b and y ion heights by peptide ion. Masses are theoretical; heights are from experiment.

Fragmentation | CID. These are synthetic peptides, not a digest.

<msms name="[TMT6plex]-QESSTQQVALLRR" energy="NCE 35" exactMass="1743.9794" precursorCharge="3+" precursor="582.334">
<mzs>175.119 279.198 314.716 331.220 358.229 364.250 428.280 444.304 487.271 492.309 542.833 557.388 574.303 586.349 628.425 629.865 661.335 694.386 727.494 762.383 785.941 855.552 890.442 1018.500 1117.569 1188.606 1301.690 1414.774</mzs>
<intensities>0.09 0.02 0.03 0.03 0.08 0.14 0.09 0.06 0.18 0.07 0.03 0.10 0.13 0.02 0.14 0.23 0.17 0.14 0.07 0.13 1.00 0.02 0.11 0.08 0.01 0.02 0.01 0.01</intensities>
<annotation>"y1" "y4(2+)" "y5(2+)" "y2" "b1" "y6(2+)" "y7(2+)" "y3" "b2" "y8(2+)" "y9(2+)" "y4" "b3" "y10(2+)" "y5" "y11(2+)" "b4" "y12(2+)" "y6" "b5" "b12(2+)" "y7" "b6" "b7" "b8" "b9" "b10" "b11"</annotation>
</msms>

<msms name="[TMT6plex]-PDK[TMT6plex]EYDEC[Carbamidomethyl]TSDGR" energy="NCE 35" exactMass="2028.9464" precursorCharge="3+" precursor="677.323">
<mzs>232.140 400.258 442.250 464.779 535.247 546.310 603.824 695.278 748.361 794.859 799.508 824.320 842.400 852.373 899.914 928.550 939.347 1102.411 1206.641</mzs>
<intensities>0.24 0.02 0.17 0.11 0.01 0.04 0.61 0.03 0.04 0.31 0.04 0.19 0.02 0.02 1.00 0.09 0.08 0.03 0.01</intensities>
<annotation>"y2" "b3(2+)" "b2" "b4(2+)" "y5" "b5(2+)" "b6(2+)" "y6" "b8(2+)" "y11(2+)" "b3" "y7" "b10(2+)" "y12(2+)" "b11(2+)" "b4" "y8" "y9" "b6"</annotation>
</msms>

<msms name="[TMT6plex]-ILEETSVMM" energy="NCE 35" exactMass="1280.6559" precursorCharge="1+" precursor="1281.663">
<mzs>456.338 585.381 714.424 815.471 902.503 939.416 1001.572 1132.612</mzs>
<intensities>0.05 0.15 0.25 0.29 0.55 0.06 0.80 1.00</intensities>
<annotation>"b2" "b3" "b4" "b5" "b6" "y8" "b7" "b8"</annotation>
</msms>

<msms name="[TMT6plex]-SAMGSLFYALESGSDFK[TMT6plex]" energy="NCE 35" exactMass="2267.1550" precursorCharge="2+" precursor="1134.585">
<mzs>317.202 376.276 388.239 519.280 523.344 576.301 638.371 663.333 725.403 746.880 776.417 782.425 846.938 869.457 875.448 923.486 940.969 976.487 998.499 1086.549 1111.583 1157.586 1182.620 1270.670 1345.684 1399.713 1486.745 1492.752 1543.766 1605.836 1630.798 1692.868 1745.825 1749.890 1880.930 1892.894 1951.967</mzs>
<intensities>0.02 0.13 0.13 0.20 1.00 0.16 0.07 0.41 0.12 0.01 0.55 0.30 0.01 0.83 0.03 0.87 0.01 0.02 0.87 0.76 0.57 0.68 0.68 0.52 0.69 0.64 0.18 0.61 0.05 0.16 0.06 0.10 0.70 0.22 0.13 0.10 0.09</intensities>
<annotation>"b1" "y1" "b2" "b3" "y2" "b4" "y3" "b5" "y4" "y11(2+)" "b6" "y5" "y13(2+)" "y6" "y14(2+)" "b7" "y15(2+)" "y16(2+)" "y7" "b8" "y8" "b9" "y9" "b10" "y10" "b11" "b12" "y11" "b13" "y12" "b14" "y13" "b15" "y14" "y15" "b16" "y16"</annotation>
</msms>

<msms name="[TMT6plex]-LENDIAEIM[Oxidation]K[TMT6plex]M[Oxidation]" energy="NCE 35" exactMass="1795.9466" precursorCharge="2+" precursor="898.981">
<mzs>472.297 701.367 814.451 816.458 1014.531 1096.594 1127.615</mzs>
<intensities>0.14 1.00 0.29 0.43 0.43 0.43 0.29</intensities>
<annotation>"b2" "b4" "b5" "b10(2+)" "b7" "y7" "b8"</annotation>
</msms>

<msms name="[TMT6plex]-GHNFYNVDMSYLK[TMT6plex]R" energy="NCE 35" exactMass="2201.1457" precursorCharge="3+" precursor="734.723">
<mzs>269.650 287.192 343.185 404.766 424.251 424.716 448.282 481.738 513.802 531.272 532.377 538.294 571.315 588.785 620.850 645.461 654.306 677.871 685.362 697.822 759.403 779.353 808.524 832.937 835.895 848.425 889.958 895.556 958.488 962.468 1014.524 1026.597 1061.537 1141.624 1176.564 1240.692 1517.798</mzs>
<intensities>0.03 0.03 0.05 0.01 0.07 0.02 0.02 0.11 1.00 0.07 0.04 0.06 0.07 0.18 0.03 0.05 0.02 0.15 0.20 0.07 0.06 0.01 0.04 0.06 0.03 0.06 0.16 0.06 0.08 0.04 0.25 0.08 0.02 0.06 0.32 0.02 0.02</intensities>
<annotation>"b3(2+)" "b1" "b4(2+)" "y4(2+)" "b2" "b5(2+)" "y5(2+)" "b6(2+)" "y6(2+)" "b7(2+)" "y2" "b3" "y7(2+)" "b8(2+)" "y8(2+)" "y3" "b9(2+)" "y9(2+)" "b4" "b10(2+)" "y10(2+)" "b11(2+)" "y4" "y11(2+)" "b12(2+)" "b5" "y12(2+)" "y5" "y13(2+)" "b6" "b13(2+)" "y6" "b7" "y7" "b8" "y8" "y10"</annotation>
</msms>

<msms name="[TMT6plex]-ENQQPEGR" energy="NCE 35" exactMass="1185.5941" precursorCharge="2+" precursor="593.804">
<mzs>175.119 232.140 359.213 361.183 458.236 473.256 586.294 601.314 714.353 729.373 826.426 828.396 955.468 1012.490</mzs>
<intensities>0.03 0.49 0.22 0.02 0.30 0.15 0.08 0.15 0.07 1.00 0.03 0.33 0.74 0.14</intensities>
<annotation>"y1" "y2" "b1" "y3" "y4" "b2" "y5" "b3" "y6" "b4" "b5" "y7" "b6" "b7"</annotation>
</msms>

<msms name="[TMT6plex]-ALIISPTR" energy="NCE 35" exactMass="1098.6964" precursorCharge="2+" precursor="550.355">
<mzs>175.119 230.629 301.207 373.219 400.255 414.291 460.251 527.375 573.336 640.460 686.420 727.492 799.504 824.544 925.592</mzs>
<intensities>0.17 0.38 0.45 0.11 0.03 0.64 0.24 0.83 0.52 0.70 0.57 1.00 0.71 0.02 0.35</intensities>
<annotation>"y1" "y4(2+)" "b1" "y3" "y7(2+)" "b2" "y4" "b3" "y5" "b4" "y6" "b5" "y7" "b6" "b7"</annotation>
</msms>

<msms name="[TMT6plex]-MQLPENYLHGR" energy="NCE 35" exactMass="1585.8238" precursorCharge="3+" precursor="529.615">
<mzs>175.119 185.103 232.140 241.645 323.177 361.211 369.199 380.198 444.720 482.283 489.269 493.246 549.788 602.353 613.817 645.347 678.353 706.863 759.390 828.449 888.432 942.492 985.485 1105.555 1218.639</mzs>
<intensities>0.07 0.05 0.12 0.07 0.06 0.05 0.44 0.19 0.03 0.45 0.40 0.71 0.04 1.00 0.03 0.24 0.24 0.03 0.22 0.20 0.06 0.13 0.11 0.06 0.04</intensities>
<annotation>"y1" "y3(2+)" "y2" "y4(2+)" "y5(2+)" "b1" "y3" "y6(2+)" "y7(2+)" "y4" "b2" "y8(2+)" "y9(2+)" "b3" "y10(2+)" "y5" "b9(2+)" "b10(2+)" "y6" "b5" "y7" "b6" "y8" "b7" "b8"</annotation>
</msms>

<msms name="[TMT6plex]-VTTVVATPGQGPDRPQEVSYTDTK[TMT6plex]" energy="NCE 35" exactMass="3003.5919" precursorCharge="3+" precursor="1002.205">
<mzs>329.239 376.276 428.734 430.286 472.250 477.323 531.334 586.306 592.350 630.402 693.398 729.471 776.912 800.508 804.949 834.426 856.461 882.952 901.556 911.463 917.505 943.493 975.492 982.026 1004.003 1031.560 1042.562 1052.529 1055.630 1075.076 1103.053 1138.571 1156.608 1171.604 1183.688 1188.106 1207.132 1237.640 1240.710 1264.645 1288.164 1299.663 1315.169 1337.763 1338.688 1396.716 1452.790 1552.817</mzs>
<intensities>0.12 0.11 0.01 0.08 0.01 0.60 0.20 0.08 0.04 0.24 0.06 0.28 0.72 0.33 0.05 0.01 0.05 0.10 0.55 0.07 0.08 0.11 0.12 0.12 0.02 0.05 0.14 0.61 0.01 0.04 0.22 0.52 0.07 0.04 0.04 0.58 0.03 0.19 0.02 1.00 0.19 0.03 0.09 0.04 0.74 0.16 0.15 0.04</intensities>
<annotation>"b1" "y1" "y5(2+)" "b2" "y6(2+)" "y2" "b3" "y8(2+)" "y3" "b4" "y4" "b5" "y11(2+)" "b6" "b14(2+)" "y12(2+)" "y5" "y13(2+)" "b7" "y14(2+)" "b16(2+)" "y6" "y15(2+)" "b17(2+)" "y16(2+)" "b18(2+)" "y7" "y17(2+)" "b9" "b19(2+)" "y18(2+)" "y19(2+)" "b20(2+)" "y8" "b10" "y20(2+)" "b21(2+)" "y21(2+)" "b11" "b22(2+)" "y22(2+)" "y9" "b23(2+)" "b12" "y23(2+)" "y10" "b13" "y11"</annotation>
</msms>

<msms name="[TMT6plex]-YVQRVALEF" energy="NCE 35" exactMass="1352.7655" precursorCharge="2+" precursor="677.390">
<mzs>295.129 388.734 393.234 408.213 438.269 473.787 479.250 481.277 492.302 530.329 578.318 594.851 620.361 734.420 776.462 862.478 875.530 946.567 961.547 1059.651 1188.694</mzs>
<intensities>0.01 0.18 0.15 0.02 0.06 0.23 0.03 0.01 0.14 0.38 0.02 1.00 0.19 0.07 0.03 0.07 0.02 0.04 0.18 0.07 0.03</intensities>
<annotation>"y2" "b4(2+)" "b1" "y3" "b5(2+)" "b6(2+)" "y4" "y8(2+)" "b2" "b7(2+)" "y5" "b8(2+)" "b3" "y6" "b4" "y7" "b5" "b6" "y8" "b7" "b8"</annotation>
</msms>